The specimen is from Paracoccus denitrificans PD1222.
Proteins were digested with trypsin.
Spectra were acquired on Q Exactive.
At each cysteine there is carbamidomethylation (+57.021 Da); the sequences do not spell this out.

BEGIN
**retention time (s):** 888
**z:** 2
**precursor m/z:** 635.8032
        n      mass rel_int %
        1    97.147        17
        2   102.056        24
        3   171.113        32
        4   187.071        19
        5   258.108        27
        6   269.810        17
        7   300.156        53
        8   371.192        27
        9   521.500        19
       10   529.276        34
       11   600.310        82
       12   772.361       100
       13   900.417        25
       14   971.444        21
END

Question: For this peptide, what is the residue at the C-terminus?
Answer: Arginine, i.e. R.

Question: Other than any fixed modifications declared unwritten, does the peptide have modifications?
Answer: Nope.

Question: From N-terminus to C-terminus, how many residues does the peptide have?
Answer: Number of residues: 13.

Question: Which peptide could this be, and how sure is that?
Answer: LGEAQGDAGPAER
P(correct): 99%
Alternatives: none

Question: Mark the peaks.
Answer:
529.276: y5
600.310: y6 +A
772.361: y8 +GD
900.417: y9 +Q
971.444: y10 +A
171.113: b2 +LG
300.156: b3 +E
371.192: b4 +A
187.071: internal GE
258.108: internal GEA
102.056: immonium E

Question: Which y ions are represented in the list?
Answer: y5, y6, y8, y9 and y10.

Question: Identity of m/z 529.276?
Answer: Peak at m/z 529.276, assigned y5: the last 5 residues (GPAER), charge 1+.

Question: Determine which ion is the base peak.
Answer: What appears at m/z 772.361 is y8, namely the last 8 residues (GDAGPAER), charge 1+.